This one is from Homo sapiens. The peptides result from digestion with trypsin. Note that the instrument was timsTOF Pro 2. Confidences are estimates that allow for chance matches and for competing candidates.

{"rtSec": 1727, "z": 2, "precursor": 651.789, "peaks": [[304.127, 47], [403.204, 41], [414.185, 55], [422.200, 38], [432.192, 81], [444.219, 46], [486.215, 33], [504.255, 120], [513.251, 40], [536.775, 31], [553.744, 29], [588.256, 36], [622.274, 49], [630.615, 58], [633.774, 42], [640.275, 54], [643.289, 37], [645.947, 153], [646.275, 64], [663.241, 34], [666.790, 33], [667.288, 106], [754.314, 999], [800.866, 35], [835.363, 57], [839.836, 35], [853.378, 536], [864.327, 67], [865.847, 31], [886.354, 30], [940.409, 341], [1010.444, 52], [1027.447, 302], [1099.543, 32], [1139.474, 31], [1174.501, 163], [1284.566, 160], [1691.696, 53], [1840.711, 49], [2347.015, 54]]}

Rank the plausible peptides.
GAFSSVSM(+31.99)SGGAGR [90%]

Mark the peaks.
b5-H2O 432.192
y6 504.255
precursor-NH3++ 643.289
y7 667.288
y8 754.314
y9-H2O 835.363
y9 853.378
b9 886.354
y10 940.409
y11 1027.447
y12 1174.501

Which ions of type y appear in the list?
y6, y7, y8, y9, y10, y11 and y12.

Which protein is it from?
Keratin, type II cytoskeletal 4 (KRT4, P19013), residues 28 to 41.

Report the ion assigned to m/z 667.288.
At m/z 667.288 the ion is y7, which denotes the last 7 residues (MSGGAGR), charge 1+.

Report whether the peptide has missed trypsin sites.
Missed cleavages: none.